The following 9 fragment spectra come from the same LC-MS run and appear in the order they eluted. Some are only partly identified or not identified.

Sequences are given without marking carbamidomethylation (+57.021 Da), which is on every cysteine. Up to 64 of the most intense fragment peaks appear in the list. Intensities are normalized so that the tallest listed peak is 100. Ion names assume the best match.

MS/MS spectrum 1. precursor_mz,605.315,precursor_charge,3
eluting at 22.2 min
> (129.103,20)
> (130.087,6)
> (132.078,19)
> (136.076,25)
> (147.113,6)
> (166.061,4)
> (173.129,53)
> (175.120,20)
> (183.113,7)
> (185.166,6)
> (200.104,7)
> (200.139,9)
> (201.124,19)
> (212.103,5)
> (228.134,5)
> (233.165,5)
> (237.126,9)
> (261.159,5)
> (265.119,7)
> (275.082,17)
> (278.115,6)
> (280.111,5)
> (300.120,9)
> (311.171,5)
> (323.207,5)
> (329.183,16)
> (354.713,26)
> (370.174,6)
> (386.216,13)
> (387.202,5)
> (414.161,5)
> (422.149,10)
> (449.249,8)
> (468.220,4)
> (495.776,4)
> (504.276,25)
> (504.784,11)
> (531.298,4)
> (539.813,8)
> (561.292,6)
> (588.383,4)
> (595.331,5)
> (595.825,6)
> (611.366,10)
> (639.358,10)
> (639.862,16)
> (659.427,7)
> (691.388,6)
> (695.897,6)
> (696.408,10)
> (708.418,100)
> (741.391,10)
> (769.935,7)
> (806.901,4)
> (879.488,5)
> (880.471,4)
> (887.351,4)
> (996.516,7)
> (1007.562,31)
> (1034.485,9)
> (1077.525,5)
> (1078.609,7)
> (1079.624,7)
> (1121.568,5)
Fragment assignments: 147.113 y1 +K | 588.383 y5 | 659.427 y6 +A | 1007.562 y9 +PNH | 1078.609 y10 +A | 539.813 y10++ | 639.358 y12++ +AQ | 695.897 y13++ +L | 275.082 b2 +NC | 422.149 b3 +F | 129.103 y1-H2O | 130.087 y1-NH3 | 495.776 y9-NH3++ | 531.298 y10-NH3++ | 595.331 y11-NH3++ | 639.862 y12++ 13C
Proposed peptides:
- NCFLAQAPNHAVVSRK selected as M+2	tentative
- NCFLAQ(deam)APNHAVVSRK selected as M+1	speculative
Either deamidation, or the instrument picked a heavier isotope.

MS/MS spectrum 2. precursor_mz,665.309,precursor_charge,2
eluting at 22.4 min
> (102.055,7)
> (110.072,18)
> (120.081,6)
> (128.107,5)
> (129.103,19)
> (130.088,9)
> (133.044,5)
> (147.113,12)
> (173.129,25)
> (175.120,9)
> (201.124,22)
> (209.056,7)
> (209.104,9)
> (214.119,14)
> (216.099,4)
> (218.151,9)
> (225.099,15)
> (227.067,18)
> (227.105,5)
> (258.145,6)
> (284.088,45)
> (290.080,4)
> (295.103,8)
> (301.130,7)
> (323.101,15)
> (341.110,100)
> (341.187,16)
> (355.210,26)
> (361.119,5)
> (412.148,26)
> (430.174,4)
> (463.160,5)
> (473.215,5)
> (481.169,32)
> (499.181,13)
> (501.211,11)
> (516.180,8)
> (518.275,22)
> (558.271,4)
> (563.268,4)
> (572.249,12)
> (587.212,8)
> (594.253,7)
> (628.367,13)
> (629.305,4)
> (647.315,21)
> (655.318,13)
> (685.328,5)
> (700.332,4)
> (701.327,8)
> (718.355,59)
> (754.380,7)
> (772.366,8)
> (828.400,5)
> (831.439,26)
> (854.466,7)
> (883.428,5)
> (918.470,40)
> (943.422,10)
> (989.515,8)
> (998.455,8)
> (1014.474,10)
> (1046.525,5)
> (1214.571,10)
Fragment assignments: 147.113 y1 +K | 218.151 y2 +A | 355.210 y3 +H | 518.275 y4 +Y | 647.315 y5 +E | 718.355 y6 +A | 831.439 y7 +L | 918.470 y8 +S | 989.515 y9 +A | 1046.525 y10 +G | 227.067 b2 +ED(-h2o) | 284.088 b3 +G | 341.110 b4 +G | 412.148 b5 +A | 499.181 b6 +S | 129.103 y1-H2O | 130.088 y1-NH3 | 201.124 y2-NH3 | 629.305 y5-H2O | 701.327 y6-NH3 | 209.056 b2-H2O | 323.101 b4-H2O | 481.169 b6-H2O | 594.253 b7-H2O | 102.055 a1 | 209.104 internal HA | 216.099 internal GAS | 301.130 internal YH | 430.174 internal EYH | 501.211 internal AEYH | 110.072 H immonium
Proposed peptides:
- ED(-h2o)GGASLAEYHAK	fair
- E(-h2o)DGGASLAEYHAK	speculative
The peaks do not settle the modification site.

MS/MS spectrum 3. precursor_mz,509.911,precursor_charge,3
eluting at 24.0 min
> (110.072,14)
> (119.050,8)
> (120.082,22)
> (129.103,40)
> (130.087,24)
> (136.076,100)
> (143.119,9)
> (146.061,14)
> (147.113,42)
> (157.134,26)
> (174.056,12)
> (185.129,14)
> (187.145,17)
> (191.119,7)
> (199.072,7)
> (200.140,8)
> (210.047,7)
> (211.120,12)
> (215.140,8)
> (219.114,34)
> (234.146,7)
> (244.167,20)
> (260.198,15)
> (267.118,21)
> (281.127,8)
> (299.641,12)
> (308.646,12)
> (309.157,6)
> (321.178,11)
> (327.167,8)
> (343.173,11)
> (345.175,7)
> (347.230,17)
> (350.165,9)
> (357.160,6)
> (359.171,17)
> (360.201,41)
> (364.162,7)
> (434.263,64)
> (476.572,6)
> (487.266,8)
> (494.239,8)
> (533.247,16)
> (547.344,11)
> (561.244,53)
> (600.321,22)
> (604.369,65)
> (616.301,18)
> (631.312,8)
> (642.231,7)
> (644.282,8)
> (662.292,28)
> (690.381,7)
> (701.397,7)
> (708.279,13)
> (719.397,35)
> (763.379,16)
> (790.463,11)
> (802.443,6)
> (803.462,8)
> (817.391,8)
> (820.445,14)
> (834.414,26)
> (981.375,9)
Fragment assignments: 147.113 y1 +K | 260.198 y2 +L | 347.230 y3 +S | 434.263 y4 +S | 547.344 y5 +I | 604.369 y6 +G | 719.397 y7 +D | 360.201 y7++ | 820.445 y8 +T | 343.173 b3 +ARD | 561.244 b4 +W(diox) | 281.127 b4++ | 708.279 b5 +M(ox) | 981.375 b8 +TDG | 129.103 y1-H2O | 130.087 y1-NH3 | 211.120 b2-NH3 | 644.282 b5-CH4SO | 533.247 a4 | 345.175 internal GISS
Proposed peptides:
- ARDW(diox)M(ox)TDGISSLK	good

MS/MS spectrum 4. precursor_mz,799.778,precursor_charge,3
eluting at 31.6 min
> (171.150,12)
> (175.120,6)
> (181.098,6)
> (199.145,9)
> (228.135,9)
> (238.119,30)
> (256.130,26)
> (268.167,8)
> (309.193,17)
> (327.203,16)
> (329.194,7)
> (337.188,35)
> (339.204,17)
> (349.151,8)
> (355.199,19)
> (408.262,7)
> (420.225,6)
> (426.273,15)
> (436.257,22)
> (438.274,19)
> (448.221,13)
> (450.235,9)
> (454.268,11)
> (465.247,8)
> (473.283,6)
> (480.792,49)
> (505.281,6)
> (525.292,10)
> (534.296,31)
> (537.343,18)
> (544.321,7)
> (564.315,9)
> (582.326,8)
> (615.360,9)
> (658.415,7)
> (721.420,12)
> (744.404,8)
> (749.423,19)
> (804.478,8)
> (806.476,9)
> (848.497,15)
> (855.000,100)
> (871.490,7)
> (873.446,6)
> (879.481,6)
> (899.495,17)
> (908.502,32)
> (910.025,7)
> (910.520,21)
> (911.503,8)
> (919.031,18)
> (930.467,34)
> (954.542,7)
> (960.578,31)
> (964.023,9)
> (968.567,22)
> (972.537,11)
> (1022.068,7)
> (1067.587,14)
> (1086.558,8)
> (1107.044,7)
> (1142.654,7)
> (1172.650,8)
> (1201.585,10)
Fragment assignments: 175.120 y1 +R | 329.194 y3 +PG | 954.542 y8 | 1067.587 y9 +P(ox) | 534.296 y9++ | 908.502 y17++ | 972.537 y18++ +Q | 1022.068 y19++ +V | 256.130 b3 +GPT | 355.199 b4 +V | 454.268 b5 +V | 582.326 b6 +Q | 899.495 y17-H2O++ | 964.023 y18-NH3++ | 238.119 b3-H2O | 337.188 b4-H2O | 436.257 b5-H2O | 564.315 b6-H2O | 228.135 a3 | 327.203 a4 | 426.273 a5 | 268.167 internal PGI | 339.204 internal PGIA | 438.274 internal PGIAV | 537.343 internal PGIAVV
Proposed peptides:
- GPTVVQPGIAVVPDP(ox)VLRPCPGR	speculative
- GPTVVQPGIAVVPDPVLRP(ox)CPGR	speculative
- GPTVVQPGIAVVPDPVLRPCP(ox)GR	speculative
The peaks do not settle the modification site.

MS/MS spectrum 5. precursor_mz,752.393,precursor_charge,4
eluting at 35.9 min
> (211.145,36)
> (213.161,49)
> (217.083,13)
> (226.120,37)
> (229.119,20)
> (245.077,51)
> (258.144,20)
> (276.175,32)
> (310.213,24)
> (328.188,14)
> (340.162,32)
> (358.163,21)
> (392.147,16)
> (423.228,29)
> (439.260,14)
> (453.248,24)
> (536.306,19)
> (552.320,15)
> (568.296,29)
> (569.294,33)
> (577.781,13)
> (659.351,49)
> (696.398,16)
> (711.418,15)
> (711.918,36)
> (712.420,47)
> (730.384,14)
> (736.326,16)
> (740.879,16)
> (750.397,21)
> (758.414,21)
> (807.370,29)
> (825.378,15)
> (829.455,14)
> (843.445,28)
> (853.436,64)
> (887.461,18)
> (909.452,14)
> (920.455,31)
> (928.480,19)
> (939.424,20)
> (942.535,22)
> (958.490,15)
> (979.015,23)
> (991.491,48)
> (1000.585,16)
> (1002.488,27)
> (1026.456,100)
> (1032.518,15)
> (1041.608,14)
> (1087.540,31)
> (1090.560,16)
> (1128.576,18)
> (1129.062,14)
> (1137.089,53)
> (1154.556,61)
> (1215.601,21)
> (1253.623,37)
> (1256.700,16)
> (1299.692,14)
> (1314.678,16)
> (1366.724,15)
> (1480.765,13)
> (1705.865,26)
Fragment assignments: 423.228 y3 +FEK | 536.306 y4 +L | 825.378 y6 +CE | 939.424 y7 +N | 1026.456 y8 +S | 1154.556 y9 +K | 577.781 y9++ | 1253.623 y10 +V | 1366.724 y11 +L | 1480.765 y12 +N | 740.879 y12++ | 1705.865 y14 +PQ | 853.436 y14++ | 569.294 y14+++ | 1137.089 y19++ | 213.161 b2 +VL | 328.188 b3 +D | 829.455 b7 | 942.535 b8 +L | 1041.608 b9 +V | 1299.692 b11 +EE | 258.144 y2-H2O | 807.370 y6-H2O | 909.452 y15-NH3++ | 1128.576 y19-NH3++ | 211.145 internal PL | 217.083 internal DE-CO | 226.120 internal PQ | 229.119 internal LD | 245.077 internal DE | 310.213 internal PLV | 340.162 internal PQN | 358.163 internal LDE | 392.147 internal DEF | 439.260 internal PLVE | 453.248 internal PQNL | 552.320 internal PQNLV
Proposed peptides:
- VLDEFKPLVEEPQNLVKSNCELFEK selected as M+2	firm

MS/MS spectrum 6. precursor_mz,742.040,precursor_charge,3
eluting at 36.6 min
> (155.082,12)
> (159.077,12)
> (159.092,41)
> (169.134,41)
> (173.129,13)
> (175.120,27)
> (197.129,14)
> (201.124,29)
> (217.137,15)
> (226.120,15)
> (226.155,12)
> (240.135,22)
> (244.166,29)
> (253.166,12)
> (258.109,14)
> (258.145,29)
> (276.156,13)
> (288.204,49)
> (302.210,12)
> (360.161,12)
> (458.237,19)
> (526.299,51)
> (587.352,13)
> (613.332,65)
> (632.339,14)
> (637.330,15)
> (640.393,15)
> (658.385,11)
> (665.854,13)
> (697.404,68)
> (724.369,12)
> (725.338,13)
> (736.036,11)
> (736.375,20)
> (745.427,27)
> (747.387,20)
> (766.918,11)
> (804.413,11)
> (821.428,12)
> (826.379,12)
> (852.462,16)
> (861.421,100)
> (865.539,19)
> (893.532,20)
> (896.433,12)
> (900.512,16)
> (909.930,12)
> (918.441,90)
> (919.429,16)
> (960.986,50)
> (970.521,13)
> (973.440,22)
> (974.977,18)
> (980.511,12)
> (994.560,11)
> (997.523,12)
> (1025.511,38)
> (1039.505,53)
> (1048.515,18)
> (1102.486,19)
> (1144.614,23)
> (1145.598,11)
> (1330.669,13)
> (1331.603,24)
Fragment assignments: 276.156 y2 +EK | 826.379 y6 | 973.440 y7 +F | 1102.486 y8 +E | 1331.603 y10 +TQ | 697.404 b6 | 893.532 b8 +PV | 994.560 b9 +T | 861.421 b14++ | 918.441 b15++ +N | 974.977 b16++ +L | 1039.505 b17++ +E | 258.145 y2-H2O | 253.166 b2-NH3 | 909.930 b15-NH3++ | 736.036 parent-H2O+++ | 736.375 parent-NH3+++ | 159.092 W immonium
Proposed peptides:
- LREQIGPVTQEFWDNLEK plus a sodium ion in place of a proton (+21.982 Da), site not determined	good

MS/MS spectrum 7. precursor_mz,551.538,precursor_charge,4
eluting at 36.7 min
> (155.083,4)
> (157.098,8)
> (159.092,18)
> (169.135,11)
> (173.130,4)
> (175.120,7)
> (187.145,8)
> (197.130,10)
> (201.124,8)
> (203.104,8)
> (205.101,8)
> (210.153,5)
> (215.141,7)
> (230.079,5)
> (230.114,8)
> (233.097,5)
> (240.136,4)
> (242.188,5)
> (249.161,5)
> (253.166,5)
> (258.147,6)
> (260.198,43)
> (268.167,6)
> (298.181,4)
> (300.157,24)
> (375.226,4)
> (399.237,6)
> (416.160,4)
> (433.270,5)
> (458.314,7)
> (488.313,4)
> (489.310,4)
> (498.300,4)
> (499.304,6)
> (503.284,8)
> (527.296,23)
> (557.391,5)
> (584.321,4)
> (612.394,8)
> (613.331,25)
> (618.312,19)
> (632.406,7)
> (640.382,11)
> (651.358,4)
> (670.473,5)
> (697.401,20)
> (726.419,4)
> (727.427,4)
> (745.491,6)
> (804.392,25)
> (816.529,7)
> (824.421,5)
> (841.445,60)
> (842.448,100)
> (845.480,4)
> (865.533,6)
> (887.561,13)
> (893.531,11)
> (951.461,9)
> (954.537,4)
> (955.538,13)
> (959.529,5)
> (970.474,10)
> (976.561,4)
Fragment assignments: 503.284 y4 | 618.312 y5 +D | 804.392 y6 +W | 951.461 y7 +F | 399.237 b3 +LRE | 527.296 b4 +Q | 640.382 b5 +I | 697.401 b6 +G | 893.531 b8 +PV | 258.147 y2-H2O | 253.166 b2-NH3 | 976.561 b9-H2O | 499.304 a4 | 865.533 a8 | 268.167 internal IGP | 416.160 internal WDN | 159.092 W immonium
Proposed peptides:
- LREQIGPVTQEFWDNLEK selected as M+1	firm

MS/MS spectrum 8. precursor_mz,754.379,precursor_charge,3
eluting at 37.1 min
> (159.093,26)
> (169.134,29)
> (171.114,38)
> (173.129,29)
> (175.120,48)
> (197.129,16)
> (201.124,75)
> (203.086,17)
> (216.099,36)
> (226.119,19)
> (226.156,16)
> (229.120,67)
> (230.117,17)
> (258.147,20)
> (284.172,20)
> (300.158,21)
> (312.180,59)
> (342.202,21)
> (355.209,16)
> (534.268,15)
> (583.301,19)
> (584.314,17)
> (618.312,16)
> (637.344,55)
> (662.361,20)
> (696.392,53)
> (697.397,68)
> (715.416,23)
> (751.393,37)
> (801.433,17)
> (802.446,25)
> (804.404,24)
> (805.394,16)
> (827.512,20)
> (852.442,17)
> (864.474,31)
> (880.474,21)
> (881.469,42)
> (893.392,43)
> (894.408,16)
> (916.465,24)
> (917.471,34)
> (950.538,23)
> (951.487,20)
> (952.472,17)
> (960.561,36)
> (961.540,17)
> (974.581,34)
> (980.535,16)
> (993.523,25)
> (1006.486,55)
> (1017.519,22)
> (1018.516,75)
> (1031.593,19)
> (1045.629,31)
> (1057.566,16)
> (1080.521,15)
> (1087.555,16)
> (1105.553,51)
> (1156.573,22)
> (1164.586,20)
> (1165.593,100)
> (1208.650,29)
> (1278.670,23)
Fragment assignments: 175.120 y1 +R | 312.180 y2 +H | 637.344 y5 +PLD | 751.393 y6 +N | 864.474 y7 +L | 993.523 y8 +E | 1156.573 y9 +Y | 534.268 b5 | 893.392 b8 +TEE | 1006.486 b9 +I | 1105.553 b10 +V | 805.394 y13-NH3++ | 1087.555 b10-H2O | 342.202 internal EIV
Proposed peptides:
- (+26)-EGAIHTEEIVYELNPLDHR	tentative

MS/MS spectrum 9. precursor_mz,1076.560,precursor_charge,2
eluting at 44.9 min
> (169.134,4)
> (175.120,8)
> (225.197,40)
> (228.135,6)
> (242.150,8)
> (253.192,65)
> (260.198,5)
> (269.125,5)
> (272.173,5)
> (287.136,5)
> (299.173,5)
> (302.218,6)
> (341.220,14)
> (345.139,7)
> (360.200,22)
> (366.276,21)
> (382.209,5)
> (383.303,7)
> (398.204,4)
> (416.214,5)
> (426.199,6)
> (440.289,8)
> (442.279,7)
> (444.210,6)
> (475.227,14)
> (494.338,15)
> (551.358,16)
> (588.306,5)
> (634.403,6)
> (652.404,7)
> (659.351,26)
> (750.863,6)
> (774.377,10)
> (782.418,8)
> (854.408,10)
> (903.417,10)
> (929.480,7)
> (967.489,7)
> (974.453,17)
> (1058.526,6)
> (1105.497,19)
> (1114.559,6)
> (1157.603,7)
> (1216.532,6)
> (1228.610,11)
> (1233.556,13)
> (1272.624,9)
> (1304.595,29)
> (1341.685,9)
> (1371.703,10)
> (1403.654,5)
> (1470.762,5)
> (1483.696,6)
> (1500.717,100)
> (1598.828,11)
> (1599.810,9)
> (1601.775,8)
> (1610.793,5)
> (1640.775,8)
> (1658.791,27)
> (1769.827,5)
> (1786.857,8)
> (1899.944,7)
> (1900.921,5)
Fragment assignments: 175.120 y1 +R | 360.200 y3 +AN | 475.227 y4 +D | 588.306 y5 +I | 659.351 y6 +A | 774.377 y7 +D | 903.417 y8 +E | 974.453 y9 +A | 1105.497 y10 +M | 1233.556 y11 +Q | 1304.595 y12 +A | 1403.654 y13 +V | 1500.717 y14 +P | 750.863 y14++ | 1601.775 y15 +T | 1658.791 y16 +G | 1786.857 y17 +Q | 1899.944 y18 +L | 253.192 b2 +(+26)-IL | 366.276 b3 +L | 494.338 b4 +Q | 551.358 b5 +G | 652.404 b6 +T | 1216.532 y11-NH3 | 1483.696 y14-NH3 | 1640.775 y16-H2O | 1769.827 y17-NH3 | 225.197 a2 | 242.150 internal LQ | 269.125 internal QGT-H2O | 287.136 internal QGT | 299.173 internal LQG
Proposed peptides:
- (+26)-ILLQGTPVAQMAEDAIDANR	good

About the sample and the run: The sample analysed here came from Ursus arctos arctos. Plasma proteomics of wild subadult Scandinavian brown bears sampled during hibernation (winter) and in the active state (summer). Paired winter and summer samples from the same bears allow identification of proteins linked to hibernation physiology. EDTA plasma denatured with deoxycholate, reduced, alkylated, 50K MWCO filtration, permeate trypsin digested, StageTip desalted; nanoLC (C18, 60 min gradient) Q Exactive HF, data-dependent top-20 HCD, positive mode. Experimental condition: material: blood plasma (EDTA); extract: 50K MWCO filter permeate. Proteins were proteolysed with trypsin. Tandem mass spectra were obtained on Q Exactive HF by means of HCD fragmentation.